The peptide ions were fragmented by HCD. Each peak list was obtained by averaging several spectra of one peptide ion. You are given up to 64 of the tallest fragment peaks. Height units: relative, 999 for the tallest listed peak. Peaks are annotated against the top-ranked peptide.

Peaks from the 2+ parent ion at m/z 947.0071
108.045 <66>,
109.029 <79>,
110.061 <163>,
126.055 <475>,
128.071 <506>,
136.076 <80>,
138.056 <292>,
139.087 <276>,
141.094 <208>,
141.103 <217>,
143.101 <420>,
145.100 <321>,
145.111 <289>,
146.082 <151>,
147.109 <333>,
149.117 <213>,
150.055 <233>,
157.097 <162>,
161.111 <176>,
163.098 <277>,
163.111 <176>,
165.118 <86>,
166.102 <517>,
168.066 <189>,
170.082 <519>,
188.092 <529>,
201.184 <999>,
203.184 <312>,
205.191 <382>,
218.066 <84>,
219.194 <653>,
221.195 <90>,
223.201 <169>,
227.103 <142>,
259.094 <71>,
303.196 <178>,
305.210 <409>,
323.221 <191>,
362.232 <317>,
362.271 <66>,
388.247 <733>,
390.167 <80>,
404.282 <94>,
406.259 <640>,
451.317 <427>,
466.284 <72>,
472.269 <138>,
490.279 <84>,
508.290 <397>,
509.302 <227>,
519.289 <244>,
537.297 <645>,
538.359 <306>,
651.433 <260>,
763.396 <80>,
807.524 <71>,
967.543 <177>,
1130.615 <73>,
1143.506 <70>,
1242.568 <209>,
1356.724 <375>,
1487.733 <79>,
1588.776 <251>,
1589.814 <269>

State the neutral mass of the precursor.
With 1.00728 as the proton mass, (m/z − 1.00728) × 2 = 1892.000 Da.

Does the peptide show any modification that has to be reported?
Yes (an iTRAQ 8-plex tag on the N-terminus, carbamidomethylation on C6 and an iTRAQ 8-plex tag on K11).

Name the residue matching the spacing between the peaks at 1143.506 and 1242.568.
It works out to 99.062, which fits valine (V) (residue mass 99.068).

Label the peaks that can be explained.
451.317 y1 +K[iTRAQ8plex]; 538.359 y2 +S; 651.433 y3 +I; 807.524 y5 +GV; 967.543 y6 +C[Carbamidomethyl]; 1130.615 y7 +Y; 1356.724 y9 +PE; 1487.733 y10 +M; 406.259 b1 +[iTRAQ8plex]-T; 537.297 b2 +M; 763.396 b4 +PE; 1143.506 b7 +YC[Carbamidomethyl]G; 1242.568 b8 +V; 519.289 b2-H2O; 509.302 a2; 390.167 int(PEY); 136.076 imm. Y; 305.210 intact tag

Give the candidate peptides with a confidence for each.
1. [iTRAQ8plex]-TMPEYC[Carbamidomethyl]GVISK[iTRAQ8plex]: near certain

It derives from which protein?
tRNA sulfurtransferase (thiI, P77718), residues 339 to 349.

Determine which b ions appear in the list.
b1, b2, b4, b7 and b8.